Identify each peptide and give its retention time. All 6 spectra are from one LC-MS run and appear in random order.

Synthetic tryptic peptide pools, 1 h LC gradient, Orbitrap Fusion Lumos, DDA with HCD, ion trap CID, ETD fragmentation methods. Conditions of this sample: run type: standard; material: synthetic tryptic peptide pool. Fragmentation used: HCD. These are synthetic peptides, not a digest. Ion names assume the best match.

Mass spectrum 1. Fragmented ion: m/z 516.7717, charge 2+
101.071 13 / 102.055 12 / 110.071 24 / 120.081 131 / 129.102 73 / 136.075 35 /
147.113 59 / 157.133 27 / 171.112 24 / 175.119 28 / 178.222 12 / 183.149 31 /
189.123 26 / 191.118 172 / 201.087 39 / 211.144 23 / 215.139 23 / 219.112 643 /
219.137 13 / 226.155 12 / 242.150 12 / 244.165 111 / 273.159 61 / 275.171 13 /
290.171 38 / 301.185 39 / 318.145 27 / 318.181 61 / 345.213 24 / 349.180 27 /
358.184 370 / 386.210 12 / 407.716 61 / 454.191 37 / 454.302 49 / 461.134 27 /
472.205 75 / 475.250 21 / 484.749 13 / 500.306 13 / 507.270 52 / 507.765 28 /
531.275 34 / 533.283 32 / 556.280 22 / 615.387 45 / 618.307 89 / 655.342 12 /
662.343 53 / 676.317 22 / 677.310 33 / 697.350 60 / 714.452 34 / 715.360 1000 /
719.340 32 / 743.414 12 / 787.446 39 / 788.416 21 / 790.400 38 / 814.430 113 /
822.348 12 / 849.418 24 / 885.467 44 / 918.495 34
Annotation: {"715.360": "y(7)", "219.112": "b(2)", "358.184": "y(7)²⁺", "191.118": "a(2)", "120.081": "immonium F", "814.430": "y(8)", "244.165": "y(2)", "618.307": "y(6)", "472.205": "PSGET internal", "129.102": "y(1)-H2O", "318.181": "b(3)", "407.716": "y(8)²⁺", "697.350": "y(7)-H2O", "147.113": "y(1)", "885.467": "y(9)", "531.275": "y(5)", "507.765": "precursor-H2O²⁺", "349.180": "y(7)-H2O²⁺", "171.112": "AV internal", "345.213": "y(3)", "226.155": "y(2)-H2O", "102.055": "immonium E"}
What it could be:
1) FAVPSGETPK	high
Retention time: 26.4 min

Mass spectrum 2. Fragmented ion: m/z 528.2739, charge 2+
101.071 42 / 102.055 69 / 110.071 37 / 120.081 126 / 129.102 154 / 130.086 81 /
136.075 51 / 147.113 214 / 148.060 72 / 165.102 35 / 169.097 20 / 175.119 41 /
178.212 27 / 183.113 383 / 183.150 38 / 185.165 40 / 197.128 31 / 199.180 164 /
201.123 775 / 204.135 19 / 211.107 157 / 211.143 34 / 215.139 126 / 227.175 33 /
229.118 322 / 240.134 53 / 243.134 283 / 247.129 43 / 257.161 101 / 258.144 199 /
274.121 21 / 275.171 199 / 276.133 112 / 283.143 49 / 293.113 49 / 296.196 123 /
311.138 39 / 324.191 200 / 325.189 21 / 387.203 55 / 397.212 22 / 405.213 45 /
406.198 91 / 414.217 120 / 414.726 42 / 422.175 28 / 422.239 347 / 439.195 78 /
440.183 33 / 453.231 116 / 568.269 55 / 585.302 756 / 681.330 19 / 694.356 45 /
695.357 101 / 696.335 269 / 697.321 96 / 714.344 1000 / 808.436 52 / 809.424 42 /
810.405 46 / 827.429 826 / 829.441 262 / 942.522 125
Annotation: {"714.344": "y(5)", "827.429": "y(6)", "201.123": "a(2)", "585.302": "y(4)", "422.239": "y(3)", "229.118": "b(2)", "243.134": "IE internal", "696.335": "y(5)-H2O", "147.113": "y(1)", "324.191": "b(3)-H2O", "275.171": "y(2)", "258.144": "y(2)-NH3", "211.107": "b(2)-H2O", "129.102": "y(1)-H2O", "215.139": "IE-CO internal", "120.081": "immonium F", "414.217": "y(6)²⁺", "453.231": "b(4)-H2O", "276.133": "FQ internal", "257.161": "y(2)-H2O", "697.321": "y(5)-NH3", "406.198": "IEY internal", "130.086": "y(1)-NH3", "439.195": "YFQ internal", "102.055": "a(1)", "136.075": "immonium Y", "293.113": "EY internal", "283.143": "YF-CO internal", "810.405": "y(6)-NH3", "405.213": "y(3)-NH3", "809.424": "y(6)-H2O", "414.726": "y(6)²⁺+i", "101.071": "immonium Q", "311.138": "YF internal", "440.183": "EYF internal", "422.175": "EYF-H2O internal", "325.189": "b(3)-H2O+i"}
What it could be:
1) EVIEYFQK	high
Retention time: 32.2 min

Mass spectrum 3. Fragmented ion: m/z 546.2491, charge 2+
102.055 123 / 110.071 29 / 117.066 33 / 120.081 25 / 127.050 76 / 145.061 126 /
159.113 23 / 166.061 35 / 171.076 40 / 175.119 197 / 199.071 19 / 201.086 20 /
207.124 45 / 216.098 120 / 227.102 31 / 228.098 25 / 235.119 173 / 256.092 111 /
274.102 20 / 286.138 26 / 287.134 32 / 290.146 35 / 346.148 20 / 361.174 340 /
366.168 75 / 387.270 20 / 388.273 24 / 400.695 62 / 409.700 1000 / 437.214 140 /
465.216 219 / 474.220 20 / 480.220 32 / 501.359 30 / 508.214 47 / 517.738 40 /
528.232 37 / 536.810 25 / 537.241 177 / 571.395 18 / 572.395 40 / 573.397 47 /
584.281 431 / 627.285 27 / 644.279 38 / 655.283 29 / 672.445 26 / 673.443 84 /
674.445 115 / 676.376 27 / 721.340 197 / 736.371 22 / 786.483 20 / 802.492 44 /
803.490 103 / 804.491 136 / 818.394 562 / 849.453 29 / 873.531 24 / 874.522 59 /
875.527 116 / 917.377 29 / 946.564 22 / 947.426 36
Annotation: {"409.700": "y(6)²⁺", "818.394": "y(6)", "584.281": "y(4)", "361.174": "y(5)²⁺", "465.216": "y(7)-H2O²⁺", "175.119": "y(1)", "721.340": "y(5)", "537.241": "precursor-H2O²⁺", "235.119": "PH internal", "437.214": "y(3)", "145.061": "b(2)", "102.055": "immonium E", "256.092": "b(3)-H2O", "127.050": "b(2)-H2O", "400.695": "y(6)-H2O²⁺", "508.214": "b(5)", "207.124": "PH-CO internal", "517.738": "y(8)²⁺", "644.279": "PHFFD internal", "290.146": "y(2)", "117.066": "a(2)", "480.220": "a(5)", "227.102": "EP internal", "917.377": "b(8)", "655.283": "b(6)", "110.071": "immonium H", "627.285": "a(6)", "120.081": "immonium F", "274.102": "b(3)", "474.220": "y(7)²⁺"}
What it could be:
1) GSEPHFFDR	high
Retention time: 31.7 min

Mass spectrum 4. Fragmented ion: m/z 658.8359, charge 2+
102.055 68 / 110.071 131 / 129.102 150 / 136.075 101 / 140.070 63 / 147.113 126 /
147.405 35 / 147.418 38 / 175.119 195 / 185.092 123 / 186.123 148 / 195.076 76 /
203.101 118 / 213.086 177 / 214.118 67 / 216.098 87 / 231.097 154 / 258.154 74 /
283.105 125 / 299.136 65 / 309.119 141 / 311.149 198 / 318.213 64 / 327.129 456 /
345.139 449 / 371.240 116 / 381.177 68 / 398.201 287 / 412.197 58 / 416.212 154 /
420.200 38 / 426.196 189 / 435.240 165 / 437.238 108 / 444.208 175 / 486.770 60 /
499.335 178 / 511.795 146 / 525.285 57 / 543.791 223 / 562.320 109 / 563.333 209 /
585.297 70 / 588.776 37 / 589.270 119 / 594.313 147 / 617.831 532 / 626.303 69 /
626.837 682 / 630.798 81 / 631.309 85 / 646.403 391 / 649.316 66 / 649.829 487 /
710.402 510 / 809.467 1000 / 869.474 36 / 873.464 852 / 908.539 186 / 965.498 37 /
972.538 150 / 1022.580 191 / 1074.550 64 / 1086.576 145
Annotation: {"809.467": "y(6)-CH4SO", "873.464": "y(6)", "626.837": "precursor-CH4SO²⁺", "710.402": "y(5)", "649.829": "precursor-H2O²⁺", "327.129": "b(3)-H2O", "345.139": "b(3)", "646.403": "y(5)-CH4SO", "543.791": "y(8)²⁺", "563.333": "y(4)", "175.119": "y(1)", "1022.580": "y(8)-CH4SO", "426.196": "b(4)-H2O", "908.539": "y(7)-CH4SO", "499.335": "y(4)-CH4SO", "213.086": "b(2)-H2O", "444.208": "b(4)", "435.240": "y(3)", "231.097": "b(2)", "416.212": "a(4)", "972.538": "y(7)", "186.123": "NV-CO internal", "594.313": "y(9)²⁺", "511.795": "y(8)-CH4SO²⁺", "1086.576": "y(8)", "203.101": "a(2)", "371.240": "y(3)-CH4SO", "562.320": "y(9)-CH4SO²⁺", "437.238": "y(6)²⁺", "136.075": "immonium Y", "216.098": "TN internal", "258.154": "y(2)-CH4SO", "102.055": "a(1)", "214.118": "NV internal", "486.770": "y(7)²⁺"}
What it could be:
1) ETNVYFKLM[Oxidation]R	high
Retention time: 30.0 min

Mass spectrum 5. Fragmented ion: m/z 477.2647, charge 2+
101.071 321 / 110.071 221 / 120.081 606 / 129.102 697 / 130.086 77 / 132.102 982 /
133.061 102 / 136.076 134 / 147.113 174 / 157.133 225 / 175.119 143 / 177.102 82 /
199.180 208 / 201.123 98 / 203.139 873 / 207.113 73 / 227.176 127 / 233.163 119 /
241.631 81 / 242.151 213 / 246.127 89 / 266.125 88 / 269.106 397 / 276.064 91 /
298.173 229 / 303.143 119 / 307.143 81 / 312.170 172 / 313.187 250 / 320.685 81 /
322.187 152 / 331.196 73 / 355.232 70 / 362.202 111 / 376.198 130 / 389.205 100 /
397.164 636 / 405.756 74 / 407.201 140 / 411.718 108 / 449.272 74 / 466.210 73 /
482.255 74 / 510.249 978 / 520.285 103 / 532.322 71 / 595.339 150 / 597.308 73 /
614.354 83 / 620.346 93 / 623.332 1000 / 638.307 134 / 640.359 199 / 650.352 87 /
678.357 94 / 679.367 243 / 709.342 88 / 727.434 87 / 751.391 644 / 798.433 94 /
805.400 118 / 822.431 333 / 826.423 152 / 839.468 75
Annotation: {"623.332": "b(5)", "132.102": "y(1)", "510.249": "b(4)", "203.139": "y(2)", "751.391": "b(6)", "397.164": "b(3)", "269.106": "b(2)", "822.431": "b(7)", "101.071": "immonium Q", "313.187": "y(3)-H2O", "110.071": "immonium H", "242.151": "QL internal", "199.180": "LL-CO internal", "312.170": "b(5)²⁺", "595.339": "a(5)", "376.198": "b(6)²⁺", "227.176": "LL internal", "805.400": "b(7)-NH3", "411.718": "b(7)²⁺", "266.125": "HQ internal", "482.255": "a(4)", "331.196": "y(3)", "355.232": "QLL internal"}
What it could be:
1) MHQLLQAL	high
Retention time: 39.7 min

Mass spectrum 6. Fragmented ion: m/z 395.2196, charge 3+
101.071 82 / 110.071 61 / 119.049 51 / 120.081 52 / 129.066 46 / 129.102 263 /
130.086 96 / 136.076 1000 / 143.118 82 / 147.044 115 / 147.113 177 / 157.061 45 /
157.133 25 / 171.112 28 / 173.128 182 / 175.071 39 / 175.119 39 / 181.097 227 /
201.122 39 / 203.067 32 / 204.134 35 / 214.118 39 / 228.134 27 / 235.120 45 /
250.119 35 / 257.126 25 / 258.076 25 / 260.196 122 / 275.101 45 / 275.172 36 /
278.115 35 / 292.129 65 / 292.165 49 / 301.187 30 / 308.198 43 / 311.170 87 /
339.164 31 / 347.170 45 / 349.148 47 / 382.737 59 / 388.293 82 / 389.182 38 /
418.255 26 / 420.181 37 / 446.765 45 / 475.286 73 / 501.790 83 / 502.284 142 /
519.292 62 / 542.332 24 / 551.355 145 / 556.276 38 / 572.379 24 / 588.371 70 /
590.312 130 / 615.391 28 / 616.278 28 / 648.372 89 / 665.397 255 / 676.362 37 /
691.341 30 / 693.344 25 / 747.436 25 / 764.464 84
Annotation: {"136.076": "immonium Y", "129.102": "y(1)-H2O", "665.397": "y(5)", "147.113": "y(1)", "551.355": "y(4)", "502.284": "y(9)-NH3²⁺", "260.196": "y(2)", "130.086": "y(1)-NH3", "648.372": "y(5)-NH3", "764.464": "y(6)", "101.071": "immonium Q", "388.293": "y(3)", "143.118": "AV-CO internal", "292.129": "b(2)", "519.292": "NYKL internal", "382.737": "y(6)²⁺", "292.165": "YK internal", "349.148": "b(3)", "129.066": "GA internal", "275.101": "b(2)-NH3", "446.765": "y(8)²⁺", "214.118": "VN internal", "250.119": "NY-CO internal", "278.115": "NY internal", "616.278": "b(6)-NH3", "171.112": "AV internal", "228.134": "GAV internal", "418.255": "y(7)²⁺", "747.436": "y(6)-NH3", "257.126": "QGA internal"}
What it could be:
1) YQGAVNYKLK	high
Retention time: 21.4 min